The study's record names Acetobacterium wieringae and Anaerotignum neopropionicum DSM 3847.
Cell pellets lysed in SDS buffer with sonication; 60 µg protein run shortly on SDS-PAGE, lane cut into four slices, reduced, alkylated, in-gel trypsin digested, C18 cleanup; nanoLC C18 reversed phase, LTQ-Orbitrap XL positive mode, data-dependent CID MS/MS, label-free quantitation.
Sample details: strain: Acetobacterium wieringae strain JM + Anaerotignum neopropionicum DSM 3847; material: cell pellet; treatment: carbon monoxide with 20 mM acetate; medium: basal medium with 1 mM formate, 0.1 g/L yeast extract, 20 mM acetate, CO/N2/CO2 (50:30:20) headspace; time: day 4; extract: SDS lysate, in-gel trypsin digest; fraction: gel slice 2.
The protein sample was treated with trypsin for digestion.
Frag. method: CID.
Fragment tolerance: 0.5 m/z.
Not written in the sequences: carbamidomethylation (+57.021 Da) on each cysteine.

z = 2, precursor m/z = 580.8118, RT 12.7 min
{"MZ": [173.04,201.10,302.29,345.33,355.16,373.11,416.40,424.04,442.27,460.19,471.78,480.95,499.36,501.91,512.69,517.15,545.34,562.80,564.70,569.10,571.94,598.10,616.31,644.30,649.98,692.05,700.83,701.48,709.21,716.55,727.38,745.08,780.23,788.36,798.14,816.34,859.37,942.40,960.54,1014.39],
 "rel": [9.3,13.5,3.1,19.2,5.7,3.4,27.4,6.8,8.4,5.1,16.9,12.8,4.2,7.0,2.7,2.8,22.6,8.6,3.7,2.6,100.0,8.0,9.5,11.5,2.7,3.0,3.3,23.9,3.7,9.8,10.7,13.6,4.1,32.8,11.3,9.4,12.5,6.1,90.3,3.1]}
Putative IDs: {"TVTASGVEAPTK": 0.99}
Modified residues: none
Monoisotopic mass: 1159.6085 Da
Cleavages seen: 9 of 11
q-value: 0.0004
From protein: Endo-1,4-beta-xylanase A (xynA1_11, A0A136WAY2)
Organism: Anaerotignum neopropionicum
Fragment assignments: 345.33 -> y3 | 416.40 -> y4 | 545.34 -> y5 | 644.30 -> y6 | 701.48 -> y7 | 788.36 -> y8 | 859.37 -> y9 | 960.54 -> y10 | 480.95 -> y10 2+ | 201.10 -> b2 | 302.29 -> b3 | 373.11 -> b4 | 460.19 -> b5 | 517.15 -> b6 | 616.31 -> b7 | 816.34 -> b9 | 1014.39 -> b11 | 942.40 -> y10-H2O | 471.78 -> y10-H2O 2+ | 355.16 -> b4-H2O | 442.27 -> b5-H2O | 499.36 -> b6-H2O | 598.10 -> b7-H2O | 727.38 -> b8-H2O | 173.04 -> a2 | 571.94 -> p-H2O 2+